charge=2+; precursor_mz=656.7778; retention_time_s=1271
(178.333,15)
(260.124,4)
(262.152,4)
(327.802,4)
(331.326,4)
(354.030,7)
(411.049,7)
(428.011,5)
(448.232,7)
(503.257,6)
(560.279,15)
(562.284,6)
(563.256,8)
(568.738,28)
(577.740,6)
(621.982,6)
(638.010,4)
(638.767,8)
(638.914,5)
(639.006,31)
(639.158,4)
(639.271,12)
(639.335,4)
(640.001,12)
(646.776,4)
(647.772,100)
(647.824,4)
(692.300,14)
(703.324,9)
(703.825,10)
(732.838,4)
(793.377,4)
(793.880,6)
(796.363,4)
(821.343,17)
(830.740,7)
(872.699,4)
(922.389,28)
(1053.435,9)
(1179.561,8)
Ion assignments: 262.152 y2+ +SR, 448.232 y3+ +W, 563.256 y4+ +D, 692.300 y5+ +E, 821.343 y6+ +E, 922.389 y7+ +T, 1053.435 y8+ +M, 577.740 y9++ +T, 260.124 b3+ +TGT, 568.738 y9-H2O++, 647.772 parent-H2O++
Proposed sequence: TGTMTEEDWSR - 0.99
Modified residues: none
Monoisotopic mass: 1311.5401 Da
Precursor error: +0.7 ppm
Measured neutral mass: 1311.541 Da
Stretches of unproven order: T1-G2, S10-R11

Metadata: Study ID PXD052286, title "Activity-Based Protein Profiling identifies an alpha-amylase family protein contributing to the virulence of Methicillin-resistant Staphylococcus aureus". The biological source of the sample is Staphylococcus aureus. Sample conditions: strain: USA300 JE2; material: cells; medium: tryptic soy agar with 100 mM MgCl2; time: 24 h growth; extract: streptavidin enrichment of probe-labelled proteins. Proteins were cut into peptides with trypsin. Which instrument and fragmentation? LTQ Orbitrap and CID.